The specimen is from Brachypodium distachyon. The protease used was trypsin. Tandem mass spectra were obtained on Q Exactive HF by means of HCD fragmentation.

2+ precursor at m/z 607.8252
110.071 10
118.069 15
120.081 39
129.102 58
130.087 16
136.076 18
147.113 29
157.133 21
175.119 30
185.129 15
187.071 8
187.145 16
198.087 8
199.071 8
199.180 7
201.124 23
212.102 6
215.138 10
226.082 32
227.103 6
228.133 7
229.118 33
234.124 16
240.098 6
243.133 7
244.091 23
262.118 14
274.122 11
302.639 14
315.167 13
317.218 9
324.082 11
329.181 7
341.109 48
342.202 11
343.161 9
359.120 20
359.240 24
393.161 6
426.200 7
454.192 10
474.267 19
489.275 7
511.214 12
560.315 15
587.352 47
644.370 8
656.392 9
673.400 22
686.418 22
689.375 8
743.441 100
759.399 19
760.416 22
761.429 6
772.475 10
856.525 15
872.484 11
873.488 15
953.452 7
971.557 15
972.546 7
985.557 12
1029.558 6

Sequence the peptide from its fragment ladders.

Charge 2+ and m/z 607.8252 put the neutral mass of the precursor at 1213.636 Da.

y ions: C-terminus first, starting mass water plus a proton (19.018):
y1 175.119: +156.101 = R
y3 359.240: +184.121 = maybe A + L/I; order not shown
y4 474.267: +115.027 = D
y5 587.352: +113.085 = L/I
y6 686.418: +99.066 = V
y7 743.441: +57.023 = G
y8 856.525: +113.084 = L/I
y9 971.557: +115.032 = D
Subtracting the last y ion from MH+: 243.09 = maybe D + Q, or E + N, or G + W; order not shown

b ions in order from the N-terminus, measured from a proton (1.007):
b2 244.091: +243.084 = maybe D + Q, or E + N, or G + W; order not shown
b3 359.120: +115.029 = D

Combined: {243.084}DLGVLD{184.121}R. These steps give only the mass of each gap. L is written for L/I.

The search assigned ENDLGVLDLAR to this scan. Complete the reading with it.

- EN: calculated 243.086, observed 243.084
- LA: calculated 184.121, observed 184.121
The peptide's calculated mass is 1213.630 Da.

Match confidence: near certain, 99%
Assigned peaks:
y7+ 743.441
b3-H2O+ 341.109
y5+ 587.352
b2-H2O+ 226.082
y1+ 175.119
y3+ 359.240
b2+ 244.091
y6+ 686.418
b3+ 359.120
y4+ 474.267
y8+ 856.525
y9+ 971.557
b5-H2O+ 511.214
internal LDL 342.202
b4-H2O+ 454.192
internal NDL 343.161